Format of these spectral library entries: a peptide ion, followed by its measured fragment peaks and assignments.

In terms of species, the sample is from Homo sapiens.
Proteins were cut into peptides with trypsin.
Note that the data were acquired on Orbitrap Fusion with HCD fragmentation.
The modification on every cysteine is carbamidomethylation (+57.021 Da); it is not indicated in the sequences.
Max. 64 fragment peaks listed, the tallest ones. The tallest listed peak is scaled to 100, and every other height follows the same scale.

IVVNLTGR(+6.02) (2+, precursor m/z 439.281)
133.0857; I=6
141.4631; I=8
141.5118; I=5
141.5271; I=8
141.6648; I=6
148.4996; I=5
173.4314; I=27
174.6444; I=7
180.7476; I=6
185.1646; I=44 [a2]
203.7160; I=8
210.0245; I=72
211.0088; I=90
213.1588; I=21 [b2]
221.0314; I=8
240.1316; I=7
244.9348; I=7
339.2069; I=15 [y3]
370.3810; I=7
393.0277; I=8
452.2914; I=10 [y4]
566.3340; I=35 [y5]
665.4028; I=100 [y6]
764.4700; I=17 [y7]
Confidence: 0.99

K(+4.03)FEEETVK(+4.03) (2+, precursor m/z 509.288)
120.0796; I=7 [F immonium]
125.6453; I=6
129.1016; I=14
131.0813; I=37
131.4603; I=6
132.1207; I=14
133.1275; I=99 [y1-H2O]
134.1115; I=17 [y1-NH3]
136.0751; I=22
138.2465; I=6
142.9285; I=9
142.9658; I=7
142.9975; I=9
143.0483; I=6
143.1199; I=7
143.1563; I=6
151.1374; I=24 [y1]
159.0759; I=14
177.8580; I=7
178.0525; I=16
181.1375; I=8
187.1435; I=13
199.0518; I=8
203.1029; I=8
210.0246; I=26
231.0955; I=8
245.9426; I=7
250.2074; I=10 [y2]
252.1785; I=9
262.6599; I=8
264.1562; I=10
351.2558; I=11 [y3]
360.1365; I=7
369.9909; I=7
444.2732; I=8
472.2588; I=22
480.3033; I=12 [y4]
488.7599; I=11
500.7760; I=24 [precursor-NH3^2]
559.7783; I=16
570.2919; I=15
576.3062; I=10
601.3046; I=20
603.4872; I=8
608.2987; I=15
608.8135; I=12
609.3432; I=21 [y5]
667.3252; I=14 [b5]
720.3658; I=11 [y6-H2O]
730.3440; I=19
732.3358; I=8
738.3802; I=44 [y6]
750.3720; I=12 [b6-H2O]
768.3686; I=13 [b6]
773.3593; I=11
804.4294; I=10
844.3898; I=59
867.4259; I=10 [b7]
885.4524; I=100 [y7]
976.5026; I=13
Confidence: 0.99